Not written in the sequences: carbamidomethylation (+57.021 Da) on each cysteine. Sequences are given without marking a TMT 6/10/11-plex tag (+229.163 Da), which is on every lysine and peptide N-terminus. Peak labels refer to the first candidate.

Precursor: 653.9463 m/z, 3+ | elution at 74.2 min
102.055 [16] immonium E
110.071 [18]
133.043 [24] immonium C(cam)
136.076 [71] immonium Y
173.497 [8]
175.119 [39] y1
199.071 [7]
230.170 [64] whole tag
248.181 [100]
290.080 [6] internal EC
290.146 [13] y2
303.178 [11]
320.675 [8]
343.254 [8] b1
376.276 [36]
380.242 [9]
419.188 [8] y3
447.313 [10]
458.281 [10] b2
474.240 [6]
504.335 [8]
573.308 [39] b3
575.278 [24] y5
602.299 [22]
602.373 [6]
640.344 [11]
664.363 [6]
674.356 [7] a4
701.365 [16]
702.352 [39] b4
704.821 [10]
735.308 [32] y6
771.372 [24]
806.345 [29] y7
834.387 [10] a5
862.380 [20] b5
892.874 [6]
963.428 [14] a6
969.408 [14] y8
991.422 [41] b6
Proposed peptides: {"LDDECEYACGVEDR": "99%"}
Modified residues: only the fixed ones
Elemental formula: C76[13C]4H123N20[15N]O32S2
Cleavages seen: 12 of 13
Neutral mass: 1958.817 Da

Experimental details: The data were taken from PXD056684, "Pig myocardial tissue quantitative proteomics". The sample was sourced from Sus scrofa domesticus. Myocardial proteins were digested with trypsin on 30K filters and labelled with TMT10plex. Peptides were separated on a 50 cm C18 nano-column with a 300 min gradient and analysed on an Orbitrap Fusion by DDA with HCD fragmentation. The sample: strain: Large White; material: myocardial tissue. Protease for the digest: trypsin. The spectra come from Orbitrap Fusion, and fragmentation was by HCD.